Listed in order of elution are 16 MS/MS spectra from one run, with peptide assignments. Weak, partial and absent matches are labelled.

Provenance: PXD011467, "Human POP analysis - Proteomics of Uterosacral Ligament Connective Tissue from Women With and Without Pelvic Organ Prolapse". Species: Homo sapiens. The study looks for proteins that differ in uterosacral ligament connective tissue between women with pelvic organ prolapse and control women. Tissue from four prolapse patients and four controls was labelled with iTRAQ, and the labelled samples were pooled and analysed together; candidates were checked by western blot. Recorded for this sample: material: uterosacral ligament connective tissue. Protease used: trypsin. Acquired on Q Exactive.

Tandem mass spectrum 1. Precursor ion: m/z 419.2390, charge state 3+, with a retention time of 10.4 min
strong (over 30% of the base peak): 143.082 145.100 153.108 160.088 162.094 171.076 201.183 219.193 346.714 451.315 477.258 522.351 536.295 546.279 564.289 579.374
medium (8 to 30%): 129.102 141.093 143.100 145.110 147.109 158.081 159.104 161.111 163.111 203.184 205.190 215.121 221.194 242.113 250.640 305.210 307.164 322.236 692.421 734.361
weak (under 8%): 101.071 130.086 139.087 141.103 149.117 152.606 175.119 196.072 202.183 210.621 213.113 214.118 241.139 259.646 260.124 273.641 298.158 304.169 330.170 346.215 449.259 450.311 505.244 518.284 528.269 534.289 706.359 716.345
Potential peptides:
- [iTRAQ8plex]-DGSP[Oxidation]GAK[iTRAQ8plex] (prob. 90%)
Residues whose order the peaks leave open: D1-G2
Labelled peaks: 242.113 is internal-P[Oxidation]GA; 305.210 is tag ion; 346.714 is y4 2+; 449.259 is a2; 451.315 is y1; 477.258 is b2; 522.351 is y2; 536.295 is a3; 546.279 is b3-H2O; 564.289 is b3; 579.374 is y3; 692.421 is y4; 706.359 is a5; 716.345 is b5-H2O; 734.361 is b5

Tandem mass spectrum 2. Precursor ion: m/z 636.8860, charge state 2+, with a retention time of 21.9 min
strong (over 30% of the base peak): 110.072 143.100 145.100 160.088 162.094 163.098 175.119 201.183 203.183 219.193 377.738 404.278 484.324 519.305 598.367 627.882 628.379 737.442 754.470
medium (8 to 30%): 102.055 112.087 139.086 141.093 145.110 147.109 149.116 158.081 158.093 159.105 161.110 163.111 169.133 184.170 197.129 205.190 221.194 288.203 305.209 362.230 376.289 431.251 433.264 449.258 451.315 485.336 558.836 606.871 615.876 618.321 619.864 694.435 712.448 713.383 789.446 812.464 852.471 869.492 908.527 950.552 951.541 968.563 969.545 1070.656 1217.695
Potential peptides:
- [iTRAQ8plex]-VN[Deamidated]GGRPVLR (prob. 99%)
Residues whose order the peaks leave open: G3-R5, P6-V7
Labelled peaks: 112.087 is R-NH3 immonium; 158.093 is y1-NH3; 175.119 is y1; 288.203 is y2; 376.289 is a1; 377.738 is y7 2+; 404.278 is b1; 484.324 is y4; 519.305 is b2; 627.882 is prec-H2O 2+; 628.379 is prec-NH3 2+; 737.442 is y7-NH3; 754.470 is y7; 789.446 is b5; 852.471 is y8-NH3; 869.492 is y8

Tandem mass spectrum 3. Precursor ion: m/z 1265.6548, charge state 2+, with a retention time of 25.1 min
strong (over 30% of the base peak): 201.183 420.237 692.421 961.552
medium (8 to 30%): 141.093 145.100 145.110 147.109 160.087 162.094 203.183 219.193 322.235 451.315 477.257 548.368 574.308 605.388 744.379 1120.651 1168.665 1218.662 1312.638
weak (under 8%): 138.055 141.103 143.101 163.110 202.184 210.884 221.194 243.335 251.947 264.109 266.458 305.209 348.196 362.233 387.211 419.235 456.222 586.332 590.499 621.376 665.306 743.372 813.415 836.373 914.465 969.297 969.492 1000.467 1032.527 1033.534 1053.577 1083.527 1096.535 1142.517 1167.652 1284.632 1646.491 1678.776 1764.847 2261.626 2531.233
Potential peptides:
- [iTRAQ8plex]-DGPP[Oxidation]GPAGNTGAP[Oxidation]GSP[Oxidation]GVSGPK[iTRAQ8plex] (prob. 75%)
Labelled peaks: 305.209 is tag ion; 420.237 is b1; 451.315 is y1; 477.257 is b2; 548.368 is y2; 574.308 is b3; 605.388 is y3; 692.421 is y4; 744.379 is b5; 961.552 is y7; 969.492 is b8; 1083.527 is b9; 1218.662 is y10; 1284.632 is a12; 1312.638 is b12

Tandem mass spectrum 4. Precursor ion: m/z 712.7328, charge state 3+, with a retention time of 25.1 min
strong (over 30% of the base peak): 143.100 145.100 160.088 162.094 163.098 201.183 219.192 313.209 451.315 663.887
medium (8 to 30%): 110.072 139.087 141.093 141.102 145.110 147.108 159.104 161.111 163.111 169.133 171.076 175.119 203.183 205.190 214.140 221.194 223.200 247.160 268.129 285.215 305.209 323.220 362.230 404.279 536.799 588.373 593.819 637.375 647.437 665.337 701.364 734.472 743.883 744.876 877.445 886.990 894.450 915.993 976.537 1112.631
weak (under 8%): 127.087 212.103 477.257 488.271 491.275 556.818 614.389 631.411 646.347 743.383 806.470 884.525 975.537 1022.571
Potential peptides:
- [iTRAQ8plex]-GLRPSC[Carbamidomethyl]PNSQSPVK[iTRAQ8plex] at M+1 (prob. 99%)
Residues whose order the peaks leave open: L2-R3, P4-C6, S9-Q10, P12-V13
Labelled peaks: 362.230 is b1; 451.315 is y1; 488.271 is b6 2+; 536.799 is b7 2+; 593.819 is b8 2+; 614.389 is b3-NH3; 631.411 is b3; 647.437 is y3; 701.364 is b10 2+; 734.472 is y4; 743.883 is y11-H2O 2+; 744.876 is b11 2+; 975.537 is b6; 976.537 is b6 13C

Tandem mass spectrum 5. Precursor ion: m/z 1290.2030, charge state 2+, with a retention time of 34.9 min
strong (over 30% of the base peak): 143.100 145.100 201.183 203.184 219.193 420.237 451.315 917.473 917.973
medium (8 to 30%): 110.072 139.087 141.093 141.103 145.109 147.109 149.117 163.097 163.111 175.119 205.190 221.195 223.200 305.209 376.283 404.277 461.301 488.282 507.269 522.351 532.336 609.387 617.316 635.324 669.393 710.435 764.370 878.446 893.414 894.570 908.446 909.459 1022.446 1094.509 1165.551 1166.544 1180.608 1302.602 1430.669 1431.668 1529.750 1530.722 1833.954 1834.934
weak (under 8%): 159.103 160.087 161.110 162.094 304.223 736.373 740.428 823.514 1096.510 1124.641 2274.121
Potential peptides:
- [iTRAQ8plex]-DSQEEEK[iTRAQ8plex]TEALTSAK[iTRAQ8plex] at M+1 (prob. 99%)
Residues whose order the peaks leave open: T8-A10
Labelled peaks: 305.209 is tag ion; 420.237 is b1; 451.315 is y1; 507.269 is b2; 522.351 is y2; 609.387 is y3; 617.316 is b3-H2O; 635.324 is b3; 710.435 is y4; 736.373 is a4; 764.370 is b4; 823.514 is y5; 878.446 is b10 2+; 893.414 is b5; 1022.446 is b6; 1124.641 is y8

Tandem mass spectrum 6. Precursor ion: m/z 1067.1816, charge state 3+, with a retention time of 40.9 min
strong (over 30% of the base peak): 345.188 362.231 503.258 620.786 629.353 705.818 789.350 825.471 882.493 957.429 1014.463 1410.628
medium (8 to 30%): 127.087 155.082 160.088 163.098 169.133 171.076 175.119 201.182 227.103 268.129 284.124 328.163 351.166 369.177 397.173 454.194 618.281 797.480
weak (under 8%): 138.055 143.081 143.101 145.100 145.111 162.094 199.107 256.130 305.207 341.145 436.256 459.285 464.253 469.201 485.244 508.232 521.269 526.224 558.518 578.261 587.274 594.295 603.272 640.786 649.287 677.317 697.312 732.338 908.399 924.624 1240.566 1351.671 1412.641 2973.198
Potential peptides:
- [iTRAQ8plex]-GPP[Oxidation]GPVGPP[Oxidation]GSNGPVGEP[Oxidation]GPEGPAGNDGTP[Oxidation]GR (prob. 65%)
Labelled peaks: 127.087 is internal-GP-CO; 143.081 is internal-P[Oxidation]G-CO; 155.082 is internal-GP; 171.076 is internal-P[Oxidation]G; 175.119 is y1; 199.107 is internal-PE-CO; 227.103 is internal-PE; 268.129 is internal-PP[Oxidation]G; 284.124 is internal-GPE; 328.163 is y3-NH3; 341.145 is internal-GPEG; 345.188 is y3; 362.231 is b1; 397.173 is internal-EP[Oxidation]GP; 454.194 is internal-P[Oxidation]GPEG; 459.285 is b2; 464.253 is internal-PP[Oxidation]GPV; 469.201 is internal-PP[Oxidation]GSN; 485.244 is y5-H2O; 503.258 is y5; 521.269 is internal-PP[Oxidation]GPVG; 526.224 is internal-PP[Oxidation]GSNG; 618.281 is y6; 620.786 is y13 2+; 629.353 is b4; 640.786 is y14-NH3 2+; 649.287 is y14 2+; 697.312 is y15-NH3 2+; 705.818 is y15 2+; 732.338 is y7; 789.350 is y8; 797.480 is a6; 825.471 is b6; 882.493 is b7; 957.429 is y10; 1014.463 is y11; 1240.566 is y13; 1410.628 is y15

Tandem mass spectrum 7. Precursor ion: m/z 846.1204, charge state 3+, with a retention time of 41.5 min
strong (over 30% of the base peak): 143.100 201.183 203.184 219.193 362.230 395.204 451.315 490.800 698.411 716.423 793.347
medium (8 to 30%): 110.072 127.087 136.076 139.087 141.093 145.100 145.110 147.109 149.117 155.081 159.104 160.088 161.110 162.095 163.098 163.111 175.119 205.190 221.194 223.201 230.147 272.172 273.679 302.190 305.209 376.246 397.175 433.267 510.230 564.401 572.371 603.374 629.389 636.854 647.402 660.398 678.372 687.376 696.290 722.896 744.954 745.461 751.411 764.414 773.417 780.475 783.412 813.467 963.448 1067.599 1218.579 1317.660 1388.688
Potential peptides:
- [iTRAQ8plex]-GIPGSMGNMGMP[Oxidation]GSK[iTRAQ8plex]GK[iTRAQ8plex] at M+2 (prob. 25%)
- [iTRAQ8plex]-GIPGSM[Oxidation]GN[Deamidated]MGMPGSK[iTRAQ8plex]GK[iTRAQ8plex] at M+1 (prob. 10%)
- [iTRAQ8plex]-GIPGSMGNMGM[Oxidation]PGSK[iTRAQ8plex]GK[iTRAQ8plex] at M+2 (prob. 5%)
Labelled peaks for the leading candidate: 305.209 is tag ion; 362.230 is b1; 451.315 is y1; 572.371 is b3; 629.389 is b4; 698.411 is b5-H2O; 716.423 is b5

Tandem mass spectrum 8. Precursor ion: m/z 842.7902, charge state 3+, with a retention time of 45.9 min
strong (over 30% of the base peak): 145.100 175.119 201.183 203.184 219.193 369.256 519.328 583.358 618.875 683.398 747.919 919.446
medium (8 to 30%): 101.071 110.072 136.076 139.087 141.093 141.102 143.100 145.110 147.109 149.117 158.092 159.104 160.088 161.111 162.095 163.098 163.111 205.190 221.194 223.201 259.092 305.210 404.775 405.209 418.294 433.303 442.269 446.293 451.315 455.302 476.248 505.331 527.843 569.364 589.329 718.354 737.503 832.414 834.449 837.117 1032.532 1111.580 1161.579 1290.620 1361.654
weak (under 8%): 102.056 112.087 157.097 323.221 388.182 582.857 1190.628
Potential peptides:
- [iTRAQ8plex]-K[iTRAQ8plex]ATQQAEQ[Deamidated]LSNELATER (prob. 99%)
Residues whose order the peaks leave open: N11-E12, T15-E16
Labelled peaks: 101.071 is Q immonium; 102.056 is E immonium; 112.087 is R-NH3 immonium; 158.092 is y1-NH3; 175.119 is y1; 259.092 is internal-EQ[Deamidated]; 305.210 is tag ion; 369.256 is b1 2+; 388.182 is y3-NH3; 404.775 is b2 2+; 405.209 is y3; 446.293 is b3-H2O 2+; 455.302 is b3 2+; 476.248 is y4; 519.328 is b4 2+; 583.358 is b5 2+; 589.329 is y5; 618.875 is b6 2+; 683.398 is b7 2+; 737.503 is b1; 747.919 is b8 2+; 832.414 is y7; 837.117 is prec-NH3 3+; 919.446 is y8; 1032.532 is y9; 1161.579 is y10; 1290.620 is y11; 1361.654 is y12

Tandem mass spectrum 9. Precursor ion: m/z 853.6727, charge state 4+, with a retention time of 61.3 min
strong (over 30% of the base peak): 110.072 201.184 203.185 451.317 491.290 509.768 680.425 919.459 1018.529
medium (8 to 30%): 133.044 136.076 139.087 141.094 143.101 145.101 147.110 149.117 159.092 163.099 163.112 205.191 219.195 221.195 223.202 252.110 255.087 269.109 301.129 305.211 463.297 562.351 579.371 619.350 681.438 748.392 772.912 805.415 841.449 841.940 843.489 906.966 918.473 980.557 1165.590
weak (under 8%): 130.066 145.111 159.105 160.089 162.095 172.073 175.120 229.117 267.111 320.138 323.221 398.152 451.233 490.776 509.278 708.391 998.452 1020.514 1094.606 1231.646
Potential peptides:
- [iTRAQ8plex]-WQEGNVFSC[Carbamidomethyl]SVMHEALHNHYTQK[iTRAQ8plex] at M+1 (prob. 99%)
Residues whose order the peaks leave open: S8-V11, A15-L16
Labelled peaks: 110.072 is H immonium; 133.044 is C(cam) immonium; 136.076 is Y immonium; 159.092 is W immonium; 172.073 is internal-GN; 252.110 is internal-HN; 267.111 is internal-HE; 269.109 is internal-MH; 301.129 is internal-HY; 305.211 is tag ion; 398.152 is internal-MHE; 451.233 is internal-HEAL; 451.317 is y1; 463.297 is a1; 490.776 is y5 2+; 491.290 is b1; 562.351 is y2-NH3; 579.371 is y2; 619.350 is b2; 680.425 is y3; 708.391 is y9 2+; 748.392 is b3; 772.912 is y10 2+; 805.415 is b4; 841.449 is y11 2+; 843.489 is y4; 906.966 is y12 2+; 919.459 is b5; 980.557 is y5; 998.452 is b14 2+; 1018.529 is b6; 1094.606 is y6; 1165.590 is b7; 1231.646 is y7

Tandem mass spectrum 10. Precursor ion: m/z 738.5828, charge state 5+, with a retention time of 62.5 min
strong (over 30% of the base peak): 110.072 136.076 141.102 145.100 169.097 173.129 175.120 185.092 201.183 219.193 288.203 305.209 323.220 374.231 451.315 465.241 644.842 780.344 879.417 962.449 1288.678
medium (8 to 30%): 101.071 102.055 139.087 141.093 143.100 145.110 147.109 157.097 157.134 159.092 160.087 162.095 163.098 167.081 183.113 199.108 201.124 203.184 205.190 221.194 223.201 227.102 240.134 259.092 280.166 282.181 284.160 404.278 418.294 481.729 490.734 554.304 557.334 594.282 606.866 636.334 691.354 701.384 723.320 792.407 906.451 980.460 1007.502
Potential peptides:
- [iTRAQ8plex]-C[Carbamidomethyl]EEGVTVTTPSLSGAGSYLALPALTNTHHELR at M+3 (prob. 90%)
Residues whose order the peaks leave open: V7-A20, P22-L24, H29-E30
Labelled peaks: 102.055 is E immonium; 110.072 is H immonium; 136.076 is Y immonium; 141.102 is internal-PA-CO; 157.097 is internal-GV; 167.081 is internal-PS-H2O; 169.097 is internal-PA; 173.129 is internal-VT-CO; 175.120 is y1; 183.113 is internal-VT-H2O; 185.092 is internal-PS; 199.108 is internal-TP; 201.124 is internal-VT; 259.092 is internal-EE; 282.181 is internal-ALP; 288.203 is y2; 305.209 is tag ion; 465.241 is b1; 554.304 is y4; 594.282 is b2; 636.334 is y11-NH3 2+; 644.842 is y11 2+; 691.354 is y5; 701.384 is y12 2+; 723.320 is b3; 780.344 is b4; 792.407 is y6; 879.417 is b5; 906.451 is y7; 962.449 is b6-H2O; 980.460 is b6; 1007.502 is y8; 1288.678 is y11

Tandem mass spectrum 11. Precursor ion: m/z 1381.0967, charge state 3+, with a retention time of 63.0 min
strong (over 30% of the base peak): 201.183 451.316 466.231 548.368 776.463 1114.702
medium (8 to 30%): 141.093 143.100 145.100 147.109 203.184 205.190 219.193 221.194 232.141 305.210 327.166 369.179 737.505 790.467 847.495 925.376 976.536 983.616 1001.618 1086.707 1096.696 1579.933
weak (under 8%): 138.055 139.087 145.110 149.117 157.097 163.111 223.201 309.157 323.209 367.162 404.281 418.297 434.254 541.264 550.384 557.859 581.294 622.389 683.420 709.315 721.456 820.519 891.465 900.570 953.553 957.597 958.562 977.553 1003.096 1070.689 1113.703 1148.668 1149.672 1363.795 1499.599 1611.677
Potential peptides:
- [iTRAQ8plex]-K[iTRAQ8plex]YTLPPGVDPTQVSSSLSPEGTLTVEAPMPK[iTRAQ8plex] at M+2 (prob. 90%)
Residues whose order the peaks leave open: P5-G7, V8-D9, P10-Q12, S14-V25, P28-M29
Labelled peaks: 157.097 is internal-GV; 305.210 is tag ion; 309.157 is internal-PTQ-H2O; 327.166 is internal-PTQ; 451.316 is y1; 466.231 is internal-PPGVD; 548.368 is y2; 557.859 is b4 2+; 683.420 is b7 2+; 737.505 is b1; 776.463 is y4; 790.467 is b9 2+; 847.495 is y5; 900.570 is b2; 953.553 is b12 2+; 976.536 is y6; 983.616 is b3-H2O; 1001.618 is b3; 1003.096 is b13 2+; 1086.707 is a4; 1096.696 is b4-H2O; 1114.702 is b4; 1579.933 is b9

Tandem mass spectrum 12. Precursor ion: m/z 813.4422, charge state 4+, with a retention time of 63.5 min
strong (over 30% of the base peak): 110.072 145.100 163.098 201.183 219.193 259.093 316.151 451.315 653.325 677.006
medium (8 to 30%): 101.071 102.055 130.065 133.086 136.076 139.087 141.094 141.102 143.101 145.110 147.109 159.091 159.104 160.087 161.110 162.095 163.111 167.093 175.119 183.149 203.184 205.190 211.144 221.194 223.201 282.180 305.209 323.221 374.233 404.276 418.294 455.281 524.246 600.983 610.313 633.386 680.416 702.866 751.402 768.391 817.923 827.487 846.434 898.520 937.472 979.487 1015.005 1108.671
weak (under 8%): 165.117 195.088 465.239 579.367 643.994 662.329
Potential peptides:
- [iTRAQ8plex]-K[iTRAQ8plex]GDTFSC[Carbamidomethyl]MVGHEALPLAFTQK[iTRAQ8plex] at M+1 (prob. 99%)
Residues whose order the peaks leave open: K1-D3, T4-C7, P15-L16
Labelled peaks: 101.071 is Q immonium; 102.055 is E immonium; 110.072 is H immonium; 282.180 is internal-ALP; 305.209 is tag ion; 451.315 is y1; 455.281 is b3 2+; 579.367 is y2; 610.313 is b11 3+; 653.325 is b12 3+; 677.006 is b13 3+; 680.416 is y3; 702.866 is b7 2+; 768.391 is b8 2+; 817.923 is b9 2+; 827.487 is y4; 846.434 is b10 2+; 898.520 is y5; 979.487 is b12 2+; 1015.005 is b13 2+; 1108.671 is y7

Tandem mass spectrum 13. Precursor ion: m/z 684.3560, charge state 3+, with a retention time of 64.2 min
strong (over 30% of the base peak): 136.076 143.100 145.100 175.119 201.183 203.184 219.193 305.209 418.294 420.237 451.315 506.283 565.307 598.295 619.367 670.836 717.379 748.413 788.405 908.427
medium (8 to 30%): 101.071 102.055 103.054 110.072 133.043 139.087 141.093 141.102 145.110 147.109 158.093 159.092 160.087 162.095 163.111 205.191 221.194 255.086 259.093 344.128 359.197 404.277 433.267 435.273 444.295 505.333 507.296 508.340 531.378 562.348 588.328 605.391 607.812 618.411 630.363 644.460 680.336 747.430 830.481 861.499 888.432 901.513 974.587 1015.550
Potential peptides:
- [iTRAQ8plex]-DPAEALQLPMDYVQR at M+1 (prob. 98%)
Residues whose order the peaks leave open: P2-A3, L6-L8, P9-M10, Y12-Q14
Labelled peaks: 101.071 is Q immonium; 102.055 is E immonium; 136.076 is Y immonium; 158.093 is y1-NH3; 175.119 is y1; 344.128 is internal-PMD; 420.237 is b1; 565.307 is y4; 588.328 is b3; 680.336 is y5; 717.379 is b4; 788.405 is b5; 908.427 is y7

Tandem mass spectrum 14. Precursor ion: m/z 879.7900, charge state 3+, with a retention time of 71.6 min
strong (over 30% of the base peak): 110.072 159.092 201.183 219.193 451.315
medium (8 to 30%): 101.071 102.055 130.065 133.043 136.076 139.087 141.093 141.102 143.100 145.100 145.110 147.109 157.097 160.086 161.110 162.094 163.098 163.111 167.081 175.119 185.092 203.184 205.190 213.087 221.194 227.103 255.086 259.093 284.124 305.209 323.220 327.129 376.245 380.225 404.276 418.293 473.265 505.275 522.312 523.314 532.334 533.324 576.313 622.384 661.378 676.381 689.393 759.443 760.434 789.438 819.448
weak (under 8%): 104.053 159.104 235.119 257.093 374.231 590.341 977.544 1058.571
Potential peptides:
- [iTRAQ8plex]-VQEQLSSLWEENQALATQTR at M+2 (prob. 75%)
- [iTRAQ8plex]-VQEQLSSLWEEN[Deamidated]QALATQTR at M+1 (prob. 5%)
Either deamidation, or the instrument picked a heavier isotope.
Labelled peaks for the leading candidate: 101.071 is Q immonium; 102.055 is E immonium; 159.092 is W immonium; 175.119 is y1; 404.276 is b1; 505.275 is y4; 532.334 is b2; 576.313 is y5; 661.378 is b3; 689.393 is y6; 760.434 is y7; 789.438 is b4; 1058.571 is b7-H2O

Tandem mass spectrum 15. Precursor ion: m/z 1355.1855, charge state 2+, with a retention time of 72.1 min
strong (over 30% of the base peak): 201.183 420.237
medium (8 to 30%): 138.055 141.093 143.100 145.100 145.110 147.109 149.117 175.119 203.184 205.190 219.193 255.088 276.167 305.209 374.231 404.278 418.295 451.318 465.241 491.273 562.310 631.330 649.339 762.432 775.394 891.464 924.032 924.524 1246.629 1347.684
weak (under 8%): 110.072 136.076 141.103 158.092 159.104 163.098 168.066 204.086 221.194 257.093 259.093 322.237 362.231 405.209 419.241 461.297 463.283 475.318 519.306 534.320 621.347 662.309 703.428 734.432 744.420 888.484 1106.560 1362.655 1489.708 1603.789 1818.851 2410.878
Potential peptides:
- [iTRAQ8plex]-DAASLESQLQDTQELLQEETR at M+1 (prob. 99%)
Residues whose order the peaks leave open: S7-Q8, T12-E14, Q17-E18
Labelled peaks: 158.092 is y1-NH3; 175.119 is y1; 259.093 is internal-EE; 276.167 is y2; 305.209 is tag ion; 405.209 is y3; 420.237 is b1; 463.283 is a2; 491.273 is b2; 534.320 is a3; 562.310 is b3; 621.347 is a4; 631.330 is b4-H2O; 649.339 is b4; 662.309 is y5; 734.432 is a5; 744.420 is b5-H2O; 762.432 is b5; 775.394 is y6; 888.484 is y7; 891.464 is b6; 1106.560 is b8; 1246.629 is y10; 1347.684 is b10; 1489.708 is y12

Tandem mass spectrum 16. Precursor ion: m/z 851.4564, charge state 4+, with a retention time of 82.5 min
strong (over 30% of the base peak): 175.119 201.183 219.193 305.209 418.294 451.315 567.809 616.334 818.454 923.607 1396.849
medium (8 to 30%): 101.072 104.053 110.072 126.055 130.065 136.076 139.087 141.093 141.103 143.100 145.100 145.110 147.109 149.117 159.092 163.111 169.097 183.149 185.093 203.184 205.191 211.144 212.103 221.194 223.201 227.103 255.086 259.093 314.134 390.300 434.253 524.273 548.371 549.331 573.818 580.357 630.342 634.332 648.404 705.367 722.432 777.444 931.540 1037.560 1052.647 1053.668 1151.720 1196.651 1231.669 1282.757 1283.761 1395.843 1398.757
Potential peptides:
- [iTRAQ8plex]-EAEALLQSMGLTPESPIVPPPMSPSSK[iTRAQ8plex] at M+1 (prob. 90%)
Residues whose order the peaks leave open: A2-E3, Q7-V18, P21-S23, P24-S26
Labelled peaks: 101.072 is Q immonium; 104.053 is M immonium; 305.209 is tag ion; 314.134 is internal-PES; 434.253 is b1; 451.315 is y1; 524.273 is internal-PESPI; 567.809 is y8 2+; 616.334 is y9 2+; 634.332 is b3; 705.367 is b4; 722.432 is y4; 818.454 is b5; 931.540 is b6; 1037.560 is y7; 1231.669 is y9